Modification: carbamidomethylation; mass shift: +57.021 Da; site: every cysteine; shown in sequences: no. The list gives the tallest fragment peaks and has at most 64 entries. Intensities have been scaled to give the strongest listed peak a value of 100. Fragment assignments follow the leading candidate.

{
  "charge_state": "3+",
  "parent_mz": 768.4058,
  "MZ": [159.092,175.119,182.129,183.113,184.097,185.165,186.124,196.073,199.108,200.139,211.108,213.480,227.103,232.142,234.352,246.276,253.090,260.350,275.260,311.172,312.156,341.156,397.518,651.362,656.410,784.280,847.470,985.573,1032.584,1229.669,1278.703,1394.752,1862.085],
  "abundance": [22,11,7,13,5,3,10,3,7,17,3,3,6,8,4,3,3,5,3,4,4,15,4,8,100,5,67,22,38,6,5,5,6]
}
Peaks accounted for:
- 175.12: y1
- 200.14: a2
- 211.11: b2-NH3
- 311.17: b3-H2O
- 312.16: b3-NH3
- 847.47: y7
- 1032.58: y9
- 1278.70: y11
Top candidate: QVTPENLQDFVGKPVFTVER, 60%
Precursor neutral mass: 2302.196 Da

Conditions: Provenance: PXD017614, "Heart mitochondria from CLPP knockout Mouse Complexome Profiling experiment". The sample analysed here came from Mus musculus. Experimental condition: material: heart mitochondria; extract: digitonin, BN-PAGE gel slices. Digestion of the proteins employed trypsin. Measurements were performed with Q Exactive as the instrument. The software merged each recognised isotope cluster into one peak at charge 1.